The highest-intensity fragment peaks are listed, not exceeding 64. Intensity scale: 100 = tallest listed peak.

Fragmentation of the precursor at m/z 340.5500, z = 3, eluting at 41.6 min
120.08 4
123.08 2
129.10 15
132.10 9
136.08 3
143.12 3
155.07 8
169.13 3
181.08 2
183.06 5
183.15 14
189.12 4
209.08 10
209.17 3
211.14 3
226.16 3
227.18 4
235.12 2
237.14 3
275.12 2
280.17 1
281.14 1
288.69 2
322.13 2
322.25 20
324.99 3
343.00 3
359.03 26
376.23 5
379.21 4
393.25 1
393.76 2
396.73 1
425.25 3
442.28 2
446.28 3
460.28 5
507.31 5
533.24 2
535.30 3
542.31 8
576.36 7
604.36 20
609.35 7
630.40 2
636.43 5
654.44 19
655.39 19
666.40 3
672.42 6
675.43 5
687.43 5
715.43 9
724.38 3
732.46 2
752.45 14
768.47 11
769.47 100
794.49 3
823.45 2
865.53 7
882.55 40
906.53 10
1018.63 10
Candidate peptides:
#1 KPKIQHVGL (0.90)
Formula: C47H82N14O11 | Monoisotopic mass: 1018.6287 Da | Matched intensity: 8% | Protein: ETS-related transcription factor Elf-4 (ELF4, Q99607) | Protein positions: 350-358 | Taxon: Homo sapiens | Precursor neutral mass: 1018.628 Da
Assignments: y1 = 132.10; y2 = 189.12; y4 = 425.25; y6 = 666.40; y7 = 794.49; y8++ = 446.28; b2 = 226.16; b6 = 732.46; b6-NH3 = 715.43

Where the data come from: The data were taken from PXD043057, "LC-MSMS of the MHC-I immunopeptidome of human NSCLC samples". The sample is from Homo sapiens. Experimental condition: material: lung tumor tissue; clinical group: non-small cell lung carcinoma; extract: MHC class I immunoprecipitation (W6/32), eluted peptides. Proteolytic digestion was not part of the sample preparation. Mass spectrometer used: orbitrap.